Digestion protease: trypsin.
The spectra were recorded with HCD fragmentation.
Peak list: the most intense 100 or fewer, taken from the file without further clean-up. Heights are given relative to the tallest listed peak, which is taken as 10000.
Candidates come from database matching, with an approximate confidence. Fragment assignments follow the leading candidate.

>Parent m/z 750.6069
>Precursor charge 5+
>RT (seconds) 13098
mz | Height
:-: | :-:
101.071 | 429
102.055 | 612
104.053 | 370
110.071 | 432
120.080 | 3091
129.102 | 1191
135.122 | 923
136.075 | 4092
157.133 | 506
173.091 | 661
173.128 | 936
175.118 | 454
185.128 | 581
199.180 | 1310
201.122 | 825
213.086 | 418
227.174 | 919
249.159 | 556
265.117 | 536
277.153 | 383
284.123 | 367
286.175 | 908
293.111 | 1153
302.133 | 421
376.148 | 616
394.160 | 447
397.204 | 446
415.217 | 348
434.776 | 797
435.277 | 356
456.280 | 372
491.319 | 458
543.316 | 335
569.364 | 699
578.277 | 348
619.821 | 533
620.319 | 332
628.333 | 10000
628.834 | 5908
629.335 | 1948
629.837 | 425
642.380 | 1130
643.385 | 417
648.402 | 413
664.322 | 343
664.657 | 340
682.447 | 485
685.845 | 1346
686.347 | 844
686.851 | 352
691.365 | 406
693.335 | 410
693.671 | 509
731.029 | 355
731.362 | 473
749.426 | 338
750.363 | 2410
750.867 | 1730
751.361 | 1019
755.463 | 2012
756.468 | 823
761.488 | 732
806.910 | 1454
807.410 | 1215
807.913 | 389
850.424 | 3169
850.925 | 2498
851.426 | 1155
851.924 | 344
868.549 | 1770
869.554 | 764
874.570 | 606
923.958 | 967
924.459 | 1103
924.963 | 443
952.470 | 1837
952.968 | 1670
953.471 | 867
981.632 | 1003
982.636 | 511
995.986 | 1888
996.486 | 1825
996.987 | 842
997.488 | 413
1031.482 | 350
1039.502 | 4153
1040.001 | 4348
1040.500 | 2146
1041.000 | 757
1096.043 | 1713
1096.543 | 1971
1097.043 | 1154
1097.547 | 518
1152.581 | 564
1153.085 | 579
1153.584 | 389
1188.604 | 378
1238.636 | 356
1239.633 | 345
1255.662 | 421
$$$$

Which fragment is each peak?
175.12 [y1], 1255.66 [y10], 628.33 [y10 2+], 685.85 [y11 2+], 806.91 [y13 2+], 850.42 [y14 2+], 923.96 [y15 2+], 952.47 [y16 2+], 995.99 [y17 2+], 664.32 [y17 3+], 1039.50 [y18 2+], 693.34 [y18 3+], 1096.04 [y19 2+], 731.03 [y19 3+], 1152.58 [y20 2+], 1238.64 [y22 2+], 543.32 [b5], 642.38 [b6], 755.46 [b7], 868.55 [b8], 434.78 [b8 2+], 981.63 [b9], 491.32 [b9 2+], 619.82 [y10-NH3 2+], 157.13 [internal AL-CO], 173.09 [internal TA], 173.13 [internal LS-CO], 185.13 [internal AL], 199.18 [internal IL-CO], 201.12 [internal LS], 213.09 [internal DP], 227.17 [internal IL], 249.16 [internal LY-CO], 265.12 [internal YE-CO], 277.15 [internal LY], 284.12 [internal ETA-H2O], 286.18 [internal TAL], 293.11 [internal YE], 302.13 [internal ETA], 376.15 [internal YET-H2O], 394.16 [internal YET], 415.22 [internal ETAL], 456.28 [internal VKDL], 101.07 [immonium Q], 102.06 [immonium E], 110.07 [immonium H], 120.08 [immonium F], 136.08 [immonium Y], 435.28 [b8 2+ M+1], 620.32 [y10-NH3 2+ M+1], 628.83 [y10 2+ M+1], 629.34 [y10 2+ M+2], 629.84 [y10 2+ M+3], 643.39 [b6 M+1], 664.66 [y17 3+ M+1], 686.35 [y11 2+ M+1], 686.85 [y11 2+ M+2], 693.67 [y18 3+ M+1], 731.36 [y19 3+ M+1], 756.47 [b7 M+1], 807.41 [y13 2+ M+1], 807.91 [y13 2+ M+2], 850.93 [y14 2+ M+1], 851.43 [y14 2+ M+2], 851.92 [y14 2+ M+3], 869.55 [b8 M+1], 924.46 [y15 2+ M+1], 924.96 [y15 2+ M+2], 952.97 [y16 2+ M+1], 953.47 [y16 2+ M+2], 982.64 [b9 M+1], 996.49 [y17 2+ M+1], 996.99 [y17 2+ M+2], 997.49 [y17 2+ M+3], 1040.00 [y18 2+ M+1], 1040.50 [y18 2+ M+2], 1041.00 [y18 2+ M+3], 1096.54 [y19 2+ M+1], 1097.04 [y19 2+ M+2], 1097.55 [y19 2+ M+3], 1153.09 [y20 2+ M+1], 1153.58 [y20 2+ M+2]

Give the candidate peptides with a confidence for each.
SVKDLVILLYETALLSSGFSLEDPQTHANRIYR
Match confidence: high, 98%
Also possible: nothing close